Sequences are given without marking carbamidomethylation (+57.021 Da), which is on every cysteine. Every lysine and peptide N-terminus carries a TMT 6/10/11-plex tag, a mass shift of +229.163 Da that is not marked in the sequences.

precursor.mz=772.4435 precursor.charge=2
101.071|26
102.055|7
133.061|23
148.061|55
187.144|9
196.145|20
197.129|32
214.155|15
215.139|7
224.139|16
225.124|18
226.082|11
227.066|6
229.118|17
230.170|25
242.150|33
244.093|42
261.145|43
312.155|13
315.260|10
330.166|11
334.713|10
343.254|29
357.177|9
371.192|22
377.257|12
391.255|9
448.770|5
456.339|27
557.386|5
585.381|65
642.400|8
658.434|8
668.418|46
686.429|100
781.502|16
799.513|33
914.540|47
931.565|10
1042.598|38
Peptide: LLETIDQLQLE (high, 99%)
PTMs: only the fixed ones | Molecular formula: C66[13C]4H119N14[15N]O23 | Mass error: +1.1 ppm | Bonds covered: 9 of 10 | Measured neutral mass: 1542.872 Da | Termini: one end was not made by the enzyme | Order not fixed by the main ion series: L8-Q9
Identified fragments:
101.07  immonium Q
102.06  immonium E
148.06  y1
187.14  int TI-CO
197.13  int TI-H2O
214.16  int QL-CO
215.14  int TI
229.12  int ID
230.17  tag ion
242.15  int QL
244.09  int DQ
261.15  y2
312.16  int TID-H2O
315.26  a1
330.17  int TID
343.25  b1
357.18  int IDQ
371.19  y3-H2O
456.34  b2
557.39  a3
585.38  b3
658.43  a4
668.42  b4-H2O
686.43  b4
781.50  b5-H2O
799.51  b5
914.54  b6
1042.60  b7

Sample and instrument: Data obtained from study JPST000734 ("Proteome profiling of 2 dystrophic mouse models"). The sample material stems from Mus musculus. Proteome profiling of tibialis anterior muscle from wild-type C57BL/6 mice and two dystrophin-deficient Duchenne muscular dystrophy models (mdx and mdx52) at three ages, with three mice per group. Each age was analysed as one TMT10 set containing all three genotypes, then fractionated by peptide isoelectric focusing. Digestion: trypsin. Tandem mass spectra were obtained on Q Exactive by means of HCD fragmentation.